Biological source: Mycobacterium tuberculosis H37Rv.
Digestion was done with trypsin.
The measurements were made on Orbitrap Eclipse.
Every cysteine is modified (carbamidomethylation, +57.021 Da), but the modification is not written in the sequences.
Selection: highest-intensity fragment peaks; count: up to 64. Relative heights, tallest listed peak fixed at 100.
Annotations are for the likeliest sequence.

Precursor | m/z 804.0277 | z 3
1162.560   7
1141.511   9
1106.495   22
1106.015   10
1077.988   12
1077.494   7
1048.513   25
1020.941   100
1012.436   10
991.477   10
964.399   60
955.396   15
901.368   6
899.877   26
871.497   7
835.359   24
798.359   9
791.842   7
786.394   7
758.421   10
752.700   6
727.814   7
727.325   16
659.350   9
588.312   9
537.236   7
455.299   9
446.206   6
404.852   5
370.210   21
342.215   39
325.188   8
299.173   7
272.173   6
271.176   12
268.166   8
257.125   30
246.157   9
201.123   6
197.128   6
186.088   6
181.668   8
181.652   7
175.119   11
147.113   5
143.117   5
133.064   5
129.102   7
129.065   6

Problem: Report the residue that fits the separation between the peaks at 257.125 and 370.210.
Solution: A residue mass of 113.084, that of leucine or isoleucine (L/I), matches the observed gap of 113.085.

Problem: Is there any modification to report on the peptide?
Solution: No, nothing to report.

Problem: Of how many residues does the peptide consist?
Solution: Its length is 21 residues.

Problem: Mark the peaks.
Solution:
ion	m/z
b2	129.065
y1-H2O	129.102
y1	147.113
int GAG	186.088
b4	257.125
int GAGI	299.173
a5	342.215
b5	370.210
y4	537.236
y11++	727.325
y12++	791.842
parent-NH3+++	798.359
y13++	835.359
y14++	899.877
y15-H2O++	955.396
y15++	964.399
y16-NH3++	1012.436
y16++	1020.941
y17++	1077.494
y17++ M+1	1077.988
y19++	1141.511

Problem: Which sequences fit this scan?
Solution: AGAGIIEESEPEREFEETCEK
ID confidence: 0.99

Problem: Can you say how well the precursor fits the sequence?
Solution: Taking 804.0287 as the calculated m/z, the error equals -1.2 ppm.

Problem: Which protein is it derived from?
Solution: Salicylate synthase (mbtI, P9WFX1), residues 418 to 438.